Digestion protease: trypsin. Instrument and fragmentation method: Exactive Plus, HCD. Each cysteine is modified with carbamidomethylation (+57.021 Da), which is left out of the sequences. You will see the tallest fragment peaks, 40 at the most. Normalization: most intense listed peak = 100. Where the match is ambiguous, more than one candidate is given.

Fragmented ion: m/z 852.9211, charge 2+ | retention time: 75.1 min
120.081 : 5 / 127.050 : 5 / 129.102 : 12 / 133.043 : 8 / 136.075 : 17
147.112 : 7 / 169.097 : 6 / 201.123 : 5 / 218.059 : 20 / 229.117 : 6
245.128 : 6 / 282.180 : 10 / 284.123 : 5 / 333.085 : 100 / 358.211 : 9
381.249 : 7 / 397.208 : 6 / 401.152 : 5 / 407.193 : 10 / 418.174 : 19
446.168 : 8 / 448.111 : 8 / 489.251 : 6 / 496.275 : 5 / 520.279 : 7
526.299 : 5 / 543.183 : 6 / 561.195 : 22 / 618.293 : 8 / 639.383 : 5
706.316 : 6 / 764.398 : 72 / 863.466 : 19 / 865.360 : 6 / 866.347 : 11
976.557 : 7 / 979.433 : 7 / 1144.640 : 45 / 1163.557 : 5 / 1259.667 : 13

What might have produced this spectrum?
CGDIDPAIVPFLMEK (99%)

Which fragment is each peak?
120.081,immonium F
129.102,y1-H2O
133.043,a1
147.112,y1
169.097,int PA
201.123,int DI-CO
218.059,b2
229.117,int DI
245.128,int PF
282.180,int PAI
284.123,int DPA
333.085,b3
358.211,int PFL
381.249,int PAIV
397.208,int IDPA
407.193,y3
418.174,a4
446.168,b4
489.251,int PFLM
520.279,y4
543.183,b5-H2O
561.195,b5
618.293,int PFLME
764.398,y6
863.466,y7
976.557,y8
1144.640,y10
1259.667,y11

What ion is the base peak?
Peak m/z 333.085 -> b3: the first 3 residues (CGD), charge 1+.

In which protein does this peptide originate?
Acetate kinase (ackA, Q2RJY3), residues 241 to 255 (shared; other genes: 1).